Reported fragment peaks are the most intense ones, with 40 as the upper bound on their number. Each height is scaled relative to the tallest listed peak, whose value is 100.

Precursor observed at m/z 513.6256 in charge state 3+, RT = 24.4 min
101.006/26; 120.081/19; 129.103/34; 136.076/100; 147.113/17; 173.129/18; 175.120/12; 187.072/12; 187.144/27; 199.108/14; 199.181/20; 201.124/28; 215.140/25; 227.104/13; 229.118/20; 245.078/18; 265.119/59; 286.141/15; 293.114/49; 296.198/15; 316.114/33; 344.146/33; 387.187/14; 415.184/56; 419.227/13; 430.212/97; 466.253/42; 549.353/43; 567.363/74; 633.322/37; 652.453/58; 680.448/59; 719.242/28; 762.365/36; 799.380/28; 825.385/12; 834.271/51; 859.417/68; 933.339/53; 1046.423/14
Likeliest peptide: RPIISIPEDVNTGK (confidence 90%)
Modifications: none
Elemental formula: C67H115N19O22
Theoretical neutral mass: 1537.8464 Da
Share of listed intensity explained: 42%
Cleavages seen: 6 of 13
Order taken from the database: R1-S5, D9-V10, N11-G13
Fragment assignments:
- 129.103: y1-H2O
- 147.113: y1
- 175.120: b3-H2O^2+
- 344.146: int EDV
- 419.227: y4
- 430.212: y8^2+
- 549.353: b5-H2O
- 567.363: b5
- 633.322: y6
- 652.453: a6
- 680.448: b6
- 762.365: y7
- 859.417: y8

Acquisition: Species in the dataset: Nitratidesulfovibrio vulgaris str. Hildenborough and Methanococcus maripaludis S2. Experimental condition: treatment: monoculture; material: whole cells; medium: CCMA medium, anaerobic, 37 °C; time: stationary phase. Digestion: trypsin. Instrument and fragmentation method: Orbitrap Exploris 480, HCD.